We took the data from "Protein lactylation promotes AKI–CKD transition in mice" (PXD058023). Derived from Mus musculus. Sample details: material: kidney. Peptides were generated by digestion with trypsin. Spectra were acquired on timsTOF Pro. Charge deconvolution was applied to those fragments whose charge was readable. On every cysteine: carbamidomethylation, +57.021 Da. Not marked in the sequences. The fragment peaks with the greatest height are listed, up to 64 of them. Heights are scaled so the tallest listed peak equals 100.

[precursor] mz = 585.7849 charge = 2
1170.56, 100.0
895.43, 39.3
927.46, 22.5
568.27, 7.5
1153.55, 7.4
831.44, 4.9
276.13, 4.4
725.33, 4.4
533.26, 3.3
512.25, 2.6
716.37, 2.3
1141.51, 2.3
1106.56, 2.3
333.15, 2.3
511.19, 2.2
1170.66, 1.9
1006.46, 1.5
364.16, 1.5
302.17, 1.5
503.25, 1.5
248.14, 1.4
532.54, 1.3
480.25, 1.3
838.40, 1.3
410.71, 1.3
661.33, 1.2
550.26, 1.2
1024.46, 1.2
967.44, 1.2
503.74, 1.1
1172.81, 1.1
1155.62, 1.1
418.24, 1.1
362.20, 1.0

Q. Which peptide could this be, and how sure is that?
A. FQGIK[+86.0368]M[+15.9949]CGK
Confidence: highly likely, 90%

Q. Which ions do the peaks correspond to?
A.
ion	m/z
a2	248.14
b2	276.13
b3	333.15
y3	364.16
y8-64^2	480.25
y8-17^2	503.74
y4	511.19
y8^2	512.25
y5-64	661.33
y5	725.33
y7-64	831.44
y7	895.43
b7	967.44
b8-18	1006.46
b8	1024.46
prec	1170.56

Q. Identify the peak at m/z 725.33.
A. m/z: 725.33 | Ion: y5 | Description: the last 5 residues (KMCGK), charge 1+

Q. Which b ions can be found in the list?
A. b2, b3, b7 and b8.